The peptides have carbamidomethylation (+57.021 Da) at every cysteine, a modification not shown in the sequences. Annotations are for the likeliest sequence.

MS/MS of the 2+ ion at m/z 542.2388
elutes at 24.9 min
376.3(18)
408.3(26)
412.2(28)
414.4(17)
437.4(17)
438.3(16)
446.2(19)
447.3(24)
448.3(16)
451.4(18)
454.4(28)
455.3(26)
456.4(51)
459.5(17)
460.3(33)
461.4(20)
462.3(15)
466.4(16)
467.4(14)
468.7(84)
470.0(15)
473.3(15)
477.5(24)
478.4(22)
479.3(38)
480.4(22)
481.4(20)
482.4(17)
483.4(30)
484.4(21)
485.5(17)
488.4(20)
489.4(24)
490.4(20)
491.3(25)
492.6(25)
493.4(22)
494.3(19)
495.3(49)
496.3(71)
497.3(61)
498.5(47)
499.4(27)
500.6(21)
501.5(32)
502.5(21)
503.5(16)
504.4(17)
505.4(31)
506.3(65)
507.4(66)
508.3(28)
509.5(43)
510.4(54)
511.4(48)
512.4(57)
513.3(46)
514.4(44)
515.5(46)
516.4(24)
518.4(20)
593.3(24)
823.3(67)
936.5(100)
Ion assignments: b9 at 936.5, b8 at 823.3, b5 at 479.3, b4 at 408.3, y4 at 491.3, b6 at 593.3, y3 at 376.3
Suggested sequence: HAAQANDDLE
Est. probability: 0.98
Mods: none | Elemental formula: C43H66N14O19 | Precursor error: +0.2 ppm | Order not shown by the fragments: H1-Q4

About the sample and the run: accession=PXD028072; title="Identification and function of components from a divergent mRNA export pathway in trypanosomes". The sample originates from Trypanosoma cruzi Dm28c. Sample conditions: strain: Dm28c; treatment: pull-down bait TcSub2. The peptides come from proteins digested with trypsin. Acquisition instrument: LTQ Orbitrap XL ETD. Fragment tolerance: 0.5 m/z.